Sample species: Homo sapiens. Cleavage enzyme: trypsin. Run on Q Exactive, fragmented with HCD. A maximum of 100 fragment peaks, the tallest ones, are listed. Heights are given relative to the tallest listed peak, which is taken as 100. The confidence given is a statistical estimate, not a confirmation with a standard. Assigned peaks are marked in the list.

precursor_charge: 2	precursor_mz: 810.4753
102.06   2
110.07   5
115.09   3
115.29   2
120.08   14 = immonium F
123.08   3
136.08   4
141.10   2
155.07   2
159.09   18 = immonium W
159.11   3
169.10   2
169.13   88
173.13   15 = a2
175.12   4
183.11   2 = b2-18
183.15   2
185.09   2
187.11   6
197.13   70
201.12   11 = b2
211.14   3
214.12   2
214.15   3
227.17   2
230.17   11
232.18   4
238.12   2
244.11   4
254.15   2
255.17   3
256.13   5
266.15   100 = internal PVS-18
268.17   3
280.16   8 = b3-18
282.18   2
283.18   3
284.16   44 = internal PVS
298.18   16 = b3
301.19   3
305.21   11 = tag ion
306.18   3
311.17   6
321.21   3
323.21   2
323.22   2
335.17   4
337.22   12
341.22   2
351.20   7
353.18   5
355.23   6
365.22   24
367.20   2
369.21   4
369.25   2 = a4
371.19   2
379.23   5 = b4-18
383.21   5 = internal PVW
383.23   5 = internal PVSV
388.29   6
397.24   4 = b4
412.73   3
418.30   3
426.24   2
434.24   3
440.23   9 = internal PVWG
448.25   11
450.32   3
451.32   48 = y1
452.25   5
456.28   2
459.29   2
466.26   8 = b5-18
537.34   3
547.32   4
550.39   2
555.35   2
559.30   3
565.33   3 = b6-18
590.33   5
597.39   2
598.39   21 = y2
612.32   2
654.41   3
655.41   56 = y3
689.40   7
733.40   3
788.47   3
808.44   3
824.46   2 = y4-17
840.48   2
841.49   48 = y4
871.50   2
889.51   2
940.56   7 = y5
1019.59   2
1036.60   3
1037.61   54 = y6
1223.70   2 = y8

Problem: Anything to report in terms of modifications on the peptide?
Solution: Yes. Reportable: a TMTpro tag on K12.

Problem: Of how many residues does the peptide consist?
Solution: The peptide is 12 residues long.

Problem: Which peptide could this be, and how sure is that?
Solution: SLPVSVPVWGFK[+304.2071]
Confidence in the match: 0.99

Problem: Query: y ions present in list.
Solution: y1, y2, y3, y4, y5, y6 and y8.

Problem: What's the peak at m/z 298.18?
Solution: mz=298.18; ion=b3; description=the first 3 residues (SLP), charge 1+

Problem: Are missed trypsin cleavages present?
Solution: The peptide contains none.

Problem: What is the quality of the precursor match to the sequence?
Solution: The error is -2.9 ppm, given a calculated m/z of 810.4777.